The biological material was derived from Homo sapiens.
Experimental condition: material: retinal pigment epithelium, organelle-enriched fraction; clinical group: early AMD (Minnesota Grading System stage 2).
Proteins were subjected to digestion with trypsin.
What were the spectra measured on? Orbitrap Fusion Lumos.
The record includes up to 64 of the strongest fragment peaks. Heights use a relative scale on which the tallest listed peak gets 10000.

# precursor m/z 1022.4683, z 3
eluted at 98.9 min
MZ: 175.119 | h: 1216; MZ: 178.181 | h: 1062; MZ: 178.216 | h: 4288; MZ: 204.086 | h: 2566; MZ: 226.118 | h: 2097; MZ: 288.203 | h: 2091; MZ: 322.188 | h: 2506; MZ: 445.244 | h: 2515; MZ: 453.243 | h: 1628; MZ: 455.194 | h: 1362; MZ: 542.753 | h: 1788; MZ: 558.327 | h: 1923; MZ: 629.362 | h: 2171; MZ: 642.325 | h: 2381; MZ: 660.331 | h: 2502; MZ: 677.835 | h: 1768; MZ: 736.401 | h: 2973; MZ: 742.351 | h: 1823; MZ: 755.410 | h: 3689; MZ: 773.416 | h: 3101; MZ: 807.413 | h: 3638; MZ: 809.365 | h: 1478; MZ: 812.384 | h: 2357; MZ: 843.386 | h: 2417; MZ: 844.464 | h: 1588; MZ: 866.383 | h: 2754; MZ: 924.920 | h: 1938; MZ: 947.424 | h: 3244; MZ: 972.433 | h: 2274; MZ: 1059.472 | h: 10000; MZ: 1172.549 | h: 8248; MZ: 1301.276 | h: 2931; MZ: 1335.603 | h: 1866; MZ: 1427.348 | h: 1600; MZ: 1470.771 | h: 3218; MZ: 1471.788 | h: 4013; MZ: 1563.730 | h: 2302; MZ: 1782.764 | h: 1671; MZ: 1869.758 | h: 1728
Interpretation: KLFEGENEHLSSMNNYLSETYQEFR
Match confidence: highly likely, 90%
Modifications: none
Formula: C134H197N35O46S
Calculated mass: 3064.3873 Da
Error: -1.4 ppm
Backbone bonds with an ion: 11 of 24
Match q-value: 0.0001
Protein's organism: Homo sapiens
Neutral mass: 3064.383 Da
Interpreted peaks:
ion	m/z
y1	175.12
y3²⁺	226.12
y2	322.19
b9²⁺	542.75
y5	742.35
y6	843.39
b16²⁺	947.42
y7	972.43
y8	1059.47
y9	1172.55
y10	1335.60
y12	1563.73